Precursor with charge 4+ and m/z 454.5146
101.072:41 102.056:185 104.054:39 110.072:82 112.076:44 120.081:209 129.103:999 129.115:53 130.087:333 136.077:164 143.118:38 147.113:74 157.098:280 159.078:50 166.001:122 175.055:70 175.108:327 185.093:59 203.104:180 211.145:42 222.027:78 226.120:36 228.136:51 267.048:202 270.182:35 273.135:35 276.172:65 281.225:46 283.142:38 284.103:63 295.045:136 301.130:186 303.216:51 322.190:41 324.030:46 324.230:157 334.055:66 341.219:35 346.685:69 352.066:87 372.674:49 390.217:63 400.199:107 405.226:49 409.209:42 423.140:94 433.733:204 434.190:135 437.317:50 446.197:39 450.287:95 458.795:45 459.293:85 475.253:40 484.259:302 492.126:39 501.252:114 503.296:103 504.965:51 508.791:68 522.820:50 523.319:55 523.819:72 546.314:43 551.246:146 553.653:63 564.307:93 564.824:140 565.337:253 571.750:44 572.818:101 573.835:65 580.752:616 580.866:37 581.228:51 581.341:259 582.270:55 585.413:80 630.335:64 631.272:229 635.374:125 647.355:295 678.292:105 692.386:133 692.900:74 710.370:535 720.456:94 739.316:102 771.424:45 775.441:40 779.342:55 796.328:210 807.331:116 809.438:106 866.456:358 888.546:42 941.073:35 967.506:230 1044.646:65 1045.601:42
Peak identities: [(147.113, "y1 +K"), (647.355, "y6"), (775.441, "y7 +K"), (888.546, "y8 +L"), (1044.646, "y10 +GV"), (522.820, "y10(2+)"), (635.374, "y12(2+) +PQ"), (692.386, "y13(2+) +N"), (553.653, "y15(3+) +FK"), (157.098, "b2 +GV"), (546.314, "b5 +FKN"), (771.424, "b7 +PQ"), (130.087, "y1-NH3"), (630.335, "y6-NH3"), (129.103, "a2"), (276.172, "a3"), (270.182, "internal GVL"), (283.142, "internal PQG"), (390.217, "internal FKN"), (501.252, "internal PGQFA"), (101.072, "imm(Q)"), (120.081, "imm(F)"), (523.319, "y10(2+) iso1"), (523.819, "y10(2+) iso2")]
Sequence: GVFKNPQGVLKPGQFAK, probability 99%
PTMs: none
Elemental formula: C85H135N23O21
Monoisotopic mass: 1814.0203 Da
Bond coverage: 8 of 16
Source protein: Efflux transporter periplasmic adaptor subunit (C3Y92_18230, A0A4P6HUB8)
Neutral mass: 1814.029 Da
Residues the ladder does not order: G1-V2, F3-K4, P6-Q7, G8-V9, P12-A16

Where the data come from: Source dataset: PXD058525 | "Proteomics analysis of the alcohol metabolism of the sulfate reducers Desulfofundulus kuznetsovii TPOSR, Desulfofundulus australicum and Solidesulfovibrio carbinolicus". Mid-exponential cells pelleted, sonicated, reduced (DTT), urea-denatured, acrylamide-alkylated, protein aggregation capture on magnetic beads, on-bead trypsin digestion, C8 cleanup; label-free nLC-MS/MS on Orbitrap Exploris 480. Conditions of this sample: material: cells; genotype: wild type; treatment: electron donor: ethanol; dose: 20 mM; medium: sulfate basal medium with cobalt and vitamin B12; time: mid-exponential phase. The digestion used trypsin. Measured on Orbitrap Exploris 480 (HCD).